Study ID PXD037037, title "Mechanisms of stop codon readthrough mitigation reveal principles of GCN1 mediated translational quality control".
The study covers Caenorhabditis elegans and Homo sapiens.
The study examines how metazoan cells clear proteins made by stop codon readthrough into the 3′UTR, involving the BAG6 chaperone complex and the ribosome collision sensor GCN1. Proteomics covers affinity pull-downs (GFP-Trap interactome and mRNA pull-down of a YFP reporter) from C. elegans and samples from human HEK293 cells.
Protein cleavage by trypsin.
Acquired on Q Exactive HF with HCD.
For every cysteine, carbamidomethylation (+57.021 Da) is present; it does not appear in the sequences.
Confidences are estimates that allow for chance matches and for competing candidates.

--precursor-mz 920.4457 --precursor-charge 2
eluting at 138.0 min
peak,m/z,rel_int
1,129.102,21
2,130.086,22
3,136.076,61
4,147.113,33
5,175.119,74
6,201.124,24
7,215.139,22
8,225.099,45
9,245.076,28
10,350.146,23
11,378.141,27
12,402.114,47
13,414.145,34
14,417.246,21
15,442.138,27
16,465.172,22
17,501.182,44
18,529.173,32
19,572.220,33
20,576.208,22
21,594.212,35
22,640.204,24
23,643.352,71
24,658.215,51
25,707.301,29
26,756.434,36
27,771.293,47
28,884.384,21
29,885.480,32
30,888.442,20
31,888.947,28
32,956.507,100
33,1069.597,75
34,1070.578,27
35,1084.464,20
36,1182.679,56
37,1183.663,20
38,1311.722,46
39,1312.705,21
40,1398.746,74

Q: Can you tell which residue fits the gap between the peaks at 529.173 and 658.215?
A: A residue mass of 129.043, that of glutamate (E), matches the observed gap of 129.042.

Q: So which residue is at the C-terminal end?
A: R (arginine).

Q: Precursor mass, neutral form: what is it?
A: 1838.877 Da, which is the difference m/z − 1.00728 multiplied by 2.

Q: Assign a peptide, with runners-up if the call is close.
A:
#1 [Acetyl]-M[Oxidation]DHSELIAELPEIER (confident)

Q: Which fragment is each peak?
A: 956.507 (y8) | 1069.597 (y9) | 175.119 (y1) | 1398.746 (y12) | 643.352 (y5) | 1182.679 (y10) | 658.215 (b5) | 771.293 (b6) | 1311.722 (y11) | 225.099 (int(HS)) | 756.434 (y6) | 594.212 (b5-64) | 414.145 (a3) | 529.173 (b4) | 885.480 (y7) | 707.301 (b6-64) | 888.947 (precursor-64(2+) 13C) | 378.141 (b3-64) | 442.138 (b3) | 640.204 (b5-18) | 465.172 (b4-64) | 417.246 (y3) | 884.384 (b7) | 888.442 (precursor-64(2+)) | 1084.464 (b9)

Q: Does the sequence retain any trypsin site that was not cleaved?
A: There are none.

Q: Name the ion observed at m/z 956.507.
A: m/z 956.507 is labelled y8, which refers to the last 8 residues (AELPEIER), charge 1+.

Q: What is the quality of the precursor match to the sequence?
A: The theoretical m/z is 920.4433, which gives an error of +2.6 ppm.

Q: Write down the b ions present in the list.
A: b3, b4, b5, b6, b7 and b9.